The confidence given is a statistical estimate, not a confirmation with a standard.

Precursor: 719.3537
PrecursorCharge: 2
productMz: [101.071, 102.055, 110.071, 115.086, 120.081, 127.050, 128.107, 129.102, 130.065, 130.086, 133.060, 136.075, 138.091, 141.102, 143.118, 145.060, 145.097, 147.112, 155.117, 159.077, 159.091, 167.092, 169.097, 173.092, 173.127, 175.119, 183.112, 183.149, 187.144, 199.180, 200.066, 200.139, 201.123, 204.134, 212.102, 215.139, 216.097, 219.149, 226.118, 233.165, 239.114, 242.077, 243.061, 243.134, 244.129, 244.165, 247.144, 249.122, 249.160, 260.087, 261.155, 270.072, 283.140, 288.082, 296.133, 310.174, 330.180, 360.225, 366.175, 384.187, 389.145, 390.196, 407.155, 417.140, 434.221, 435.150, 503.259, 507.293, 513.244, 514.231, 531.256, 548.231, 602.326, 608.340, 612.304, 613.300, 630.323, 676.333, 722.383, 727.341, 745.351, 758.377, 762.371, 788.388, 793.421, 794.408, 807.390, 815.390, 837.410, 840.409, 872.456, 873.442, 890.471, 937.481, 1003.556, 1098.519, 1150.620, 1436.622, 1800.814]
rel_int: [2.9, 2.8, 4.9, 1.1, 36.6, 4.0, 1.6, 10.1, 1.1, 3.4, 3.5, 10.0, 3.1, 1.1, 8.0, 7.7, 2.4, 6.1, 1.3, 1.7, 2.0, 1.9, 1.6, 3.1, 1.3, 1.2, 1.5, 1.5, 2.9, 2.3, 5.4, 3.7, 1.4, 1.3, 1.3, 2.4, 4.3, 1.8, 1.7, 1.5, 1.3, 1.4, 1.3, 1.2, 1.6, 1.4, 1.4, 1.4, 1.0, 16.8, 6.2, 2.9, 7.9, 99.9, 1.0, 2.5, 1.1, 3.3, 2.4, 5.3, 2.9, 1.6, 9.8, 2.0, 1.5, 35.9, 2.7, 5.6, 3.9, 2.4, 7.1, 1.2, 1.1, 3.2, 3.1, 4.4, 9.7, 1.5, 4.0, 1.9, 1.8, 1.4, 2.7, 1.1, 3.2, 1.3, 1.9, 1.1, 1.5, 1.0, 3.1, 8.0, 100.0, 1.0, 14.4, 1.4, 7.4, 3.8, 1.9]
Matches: {"DD(cam)FLPANTFVNK": "30%", "D(cam)DFLPANTFVNK": "25%", "(cam)-DDFLPANTFVNK": "20%"}
Annotated peaks under the best match: 120.08 F immonium | 129.10 y_1-H2O | 130.09 y_1-NH3 | 141.10 int(PA-CO) | 147.11 y_1 | 169.10 int(PA) | 216.10 int(NT) | 219.15 int(FV-CO) | 244.13 y_2-NH3 | 247.14 int(FV) | 249.12 int(TF) | 260.09 a_2 | 261.16 y_2 | 270.07 b_2-H2O | 283.14 int(PAN) | 288.08 b_2 | 360.23 y_3 | 384.19 int(PANT) | 407.16 a_3 | 417.14 b_3-H2O | 435.15 b_3 | 507.29 y_4 | 531.26 int(PANTF) | 548.23 b_4 | 608.34 y_5 | 630.32 int(PANTFV) | 722.38 y_6 | 793.42 y_7 | 872.46 y_8-H2O | 873.44 y_8-NH3 | 890.47 y_8 | 1003.56 y_9 | 1150.62 y_10

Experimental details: The material is from Flavobacterium johnsoniae. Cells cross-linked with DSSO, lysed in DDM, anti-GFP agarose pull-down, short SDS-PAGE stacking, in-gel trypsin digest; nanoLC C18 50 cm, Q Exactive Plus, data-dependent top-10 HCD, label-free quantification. Recorded for this sample: strain: CJ1827 (streptomycin-resistant derivative of ATCC 17061); material: cell lysate; medium: Casitone Yeast Extract (CYE); extract: anti-GFP co-immunoprecipitation after DSSO cross-linking. The digestion used trypsin. The spectra were recorded on Q Exactive Plus. Note that fragments of known charge are reported as if singly charged.